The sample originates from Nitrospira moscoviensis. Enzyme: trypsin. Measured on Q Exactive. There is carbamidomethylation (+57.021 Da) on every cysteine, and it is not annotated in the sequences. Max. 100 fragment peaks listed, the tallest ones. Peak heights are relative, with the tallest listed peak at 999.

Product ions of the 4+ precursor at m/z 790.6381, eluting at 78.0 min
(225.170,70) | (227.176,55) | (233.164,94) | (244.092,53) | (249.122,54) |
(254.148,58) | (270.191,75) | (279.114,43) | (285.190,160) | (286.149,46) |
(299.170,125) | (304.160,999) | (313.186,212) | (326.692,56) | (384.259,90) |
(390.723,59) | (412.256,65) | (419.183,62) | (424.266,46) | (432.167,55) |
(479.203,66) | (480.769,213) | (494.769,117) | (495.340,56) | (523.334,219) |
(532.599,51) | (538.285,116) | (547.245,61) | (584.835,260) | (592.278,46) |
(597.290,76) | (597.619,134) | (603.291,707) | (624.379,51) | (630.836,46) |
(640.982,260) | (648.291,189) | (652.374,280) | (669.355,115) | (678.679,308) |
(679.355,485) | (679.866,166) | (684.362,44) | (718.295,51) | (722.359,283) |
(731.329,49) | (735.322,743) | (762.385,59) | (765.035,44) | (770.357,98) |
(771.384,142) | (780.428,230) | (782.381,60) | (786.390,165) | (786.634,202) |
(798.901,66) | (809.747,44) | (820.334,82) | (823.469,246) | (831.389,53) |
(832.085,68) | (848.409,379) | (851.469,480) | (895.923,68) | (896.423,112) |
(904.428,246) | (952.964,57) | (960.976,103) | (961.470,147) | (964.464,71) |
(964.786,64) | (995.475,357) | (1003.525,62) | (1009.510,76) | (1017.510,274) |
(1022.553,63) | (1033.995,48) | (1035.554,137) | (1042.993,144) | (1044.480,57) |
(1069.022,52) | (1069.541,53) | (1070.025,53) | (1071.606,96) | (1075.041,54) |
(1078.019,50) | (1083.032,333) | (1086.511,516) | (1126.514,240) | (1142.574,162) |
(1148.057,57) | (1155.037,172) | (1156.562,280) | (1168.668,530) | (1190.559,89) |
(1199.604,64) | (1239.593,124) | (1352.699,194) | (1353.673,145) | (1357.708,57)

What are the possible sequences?
RLPGVEQAHSCFGRPDIIMFISTQDER
Confidence in the match: very high
Not ruled out: none close

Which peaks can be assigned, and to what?
227.176 = II internal; 244.092 = QD internal; 254.148 = PGV internal; 270.191 = b2; 279.114 = MF internal; 286.149 = y2-H2O; 304.160 = y2; 326.692 = b6^2; 390.723 = b7^2; 419.183 = y3; 424.266 = b4; 432.167 = STQD internal; 494.769 = b9^2; 495.340 = a5; 523.334 = b5; 532.599 = b14^3; 538.285 = b10^2; 547.245 = y4; 603.291 = b16^3; 624.379 = a6; 640.982 = b17^3; 648.291 = y5; 652.374 = b6; 678.679 = b18^3; 718.295 = y6-NH3; 722.359 = b19^3; 735.322 = y6; 770.357 = y19^3; 771.384 = b20^3; 780.428 = b7; 786.390 = precursor-NH3^4; 786.634 = precursor-NH3^4 isotope; 823.469 = a8; 831.389 = y7-NH3; 848.409 = y7; 851.469 = b8; 895.923 = b16-NH3^2; 896.423 = b16-NH3^2 isotope; 904.428 = b16^2; 960.976 = b17^2; 961.470 = b17^2 isotope; 995.475 = y8; 1017.510 = b18^2; 1033.995 = y17-H2O^2; 1042.993 = y17^2; 1083.032 = b19^2; 1086.511 = y18^2; 1126.514 = y9; 1148.057 = b20-NH3^2; 1155.037 = y19^2; 1156.562 = b20^2; 1190.559 = y20^2; 1239.593 = y10; 1352.699 = y11

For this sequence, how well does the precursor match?
Against the calculated m/z of 790.6420, the error is -5.0 ppm.

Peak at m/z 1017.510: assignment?
m/z 1017.510 is assigned as b18^2, that is, the first 18 residues (RLPGVEQAHSCFGRPDII), charge 2+.

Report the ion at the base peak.
Peak m/z 304.160 -> y2: the last 2 residues (ER), charge 1+.